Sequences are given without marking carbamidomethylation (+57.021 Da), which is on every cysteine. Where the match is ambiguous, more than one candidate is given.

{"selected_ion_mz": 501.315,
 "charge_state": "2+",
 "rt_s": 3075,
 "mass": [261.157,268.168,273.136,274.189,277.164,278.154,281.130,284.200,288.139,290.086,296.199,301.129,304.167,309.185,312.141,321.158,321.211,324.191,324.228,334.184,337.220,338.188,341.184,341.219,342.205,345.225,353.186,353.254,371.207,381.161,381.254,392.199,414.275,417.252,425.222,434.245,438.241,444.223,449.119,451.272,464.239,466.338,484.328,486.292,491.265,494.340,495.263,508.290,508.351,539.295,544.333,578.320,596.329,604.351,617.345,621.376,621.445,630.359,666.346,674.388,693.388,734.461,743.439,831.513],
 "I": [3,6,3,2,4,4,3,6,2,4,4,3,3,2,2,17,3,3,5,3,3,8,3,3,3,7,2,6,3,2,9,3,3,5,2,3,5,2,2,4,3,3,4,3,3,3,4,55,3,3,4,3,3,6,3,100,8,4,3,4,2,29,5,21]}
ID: GLPILGIYR
Certainty: confident, 99%
Share of listed intensity explained: 61%; Source protein: acetyl-CoA C-acyltransferase (LOC123430174, A0A8I6WFG3); Position in protein: 312-320; Protein's organism: Hordeum vulgare
Peak assignments:
268.168 → b3+
284.200 → int ILG
321.158 → y2-NH3+
338.188 → y2+
381.254 → b4+
434.245 → y3-NH3+
451.272 → y3+
491.265 → y4-NH3+
494.340 → b5+
508.290 → y4+
604.351 → y5-NH3+
621.376 → y5+
734.461 → y6+
831.513 → y7+

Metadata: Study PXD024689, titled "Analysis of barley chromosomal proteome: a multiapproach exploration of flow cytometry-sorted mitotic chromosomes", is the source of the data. The sample was sourced from Hordeum vulgare. Recorded for this sample: strain: Morex. Cleaved with trypsin. Which instrument? maXis.